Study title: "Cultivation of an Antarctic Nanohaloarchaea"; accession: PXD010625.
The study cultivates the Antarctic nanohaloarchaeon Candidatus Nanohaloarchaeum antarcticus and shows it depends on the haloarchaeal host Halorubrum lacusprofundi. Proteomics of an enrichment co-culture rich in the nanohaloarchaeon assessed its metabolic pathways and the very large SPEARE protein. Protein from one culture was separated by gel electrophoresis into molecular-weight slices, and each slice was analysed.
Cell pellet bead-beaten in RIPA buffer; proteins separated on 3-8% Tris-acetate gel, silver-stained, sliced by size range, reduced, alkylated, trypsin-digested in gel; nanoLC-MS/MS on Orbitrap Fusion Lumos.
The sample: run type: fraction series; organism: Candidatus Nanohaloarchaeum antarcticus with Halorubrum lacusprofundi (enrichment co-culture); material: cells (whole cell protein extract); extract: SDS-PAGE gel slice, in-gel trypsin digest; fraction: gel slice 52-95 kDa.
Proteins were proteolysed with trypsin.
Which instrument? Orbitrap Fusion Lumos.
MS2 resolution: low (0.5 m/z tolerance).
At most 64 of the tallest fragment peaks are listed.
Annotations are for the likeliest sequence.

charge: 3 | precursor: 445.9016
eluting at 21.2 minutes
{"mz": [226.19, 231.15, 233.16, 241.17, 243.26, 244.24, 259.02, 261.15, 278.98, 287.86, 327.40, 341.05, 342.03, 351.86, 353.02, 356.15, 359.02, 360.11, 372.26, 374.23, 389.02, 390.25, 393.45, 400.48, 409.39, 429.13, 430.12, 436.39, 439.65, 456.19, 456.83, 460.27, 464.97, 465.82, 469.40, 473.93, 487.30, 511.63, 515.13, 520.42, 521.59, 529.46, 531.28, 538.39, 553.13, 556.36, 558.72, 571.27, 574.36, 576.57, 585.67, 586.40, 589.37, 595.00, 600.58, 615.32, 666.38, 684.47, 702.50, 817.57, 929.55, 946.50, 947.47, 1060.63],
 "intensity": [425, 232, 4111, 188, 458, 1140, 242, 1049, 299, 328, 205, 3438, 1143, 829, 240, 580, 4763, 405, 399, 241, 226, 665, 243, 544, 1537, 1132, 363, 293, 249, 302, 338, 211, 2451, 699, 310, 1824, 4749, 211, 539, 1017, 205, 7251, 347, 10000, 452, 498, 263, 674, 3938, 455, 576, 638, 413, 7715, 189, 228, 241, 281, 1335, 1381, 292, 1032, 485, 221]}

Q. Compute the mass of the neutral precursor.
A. M = (m/z − 1.00728) × 3 = 1334.683 Da.

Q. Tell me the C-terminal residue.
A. Lysine [K].

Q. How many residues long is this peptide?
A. It has 11 residues.

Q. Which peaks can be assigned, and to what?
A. 487.30 is y4, 244.24 is y4++, 574.36 is y5, 287.86 is y5++, 702.50 is y6, 351.86 is y6++, 817.57 is y7, 409.39 is y7++, 538.39 is y9++, 595.00 is y10++, 261.15 is b2, 469.40 is y4-H2O, 556.36 is y5-H2O, 684.47 is y6-H2O, 529.46 is y9-H2O++, 243.26 is b2-H2O, 233.16 is a2, 464.97 is b8-H2O++ or y8-H2O++, 473.93 is y8++ or b8++, 946.50 is y8 or b8

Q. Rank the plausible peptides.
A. FLEEDKSPSRK
Confidence: high, 99%
Other contenders: n/a

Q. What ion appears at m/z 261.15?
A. That peak, m/z 261.15, is b2: the first 2 residues (FL), charge 1+.

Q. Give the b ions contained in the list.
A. b2.

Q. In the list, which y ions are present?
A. y4, y5, y6, y7, y9 and y10.

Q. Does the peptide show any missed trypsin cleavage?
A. Total missed: 2 (after K6 and R10).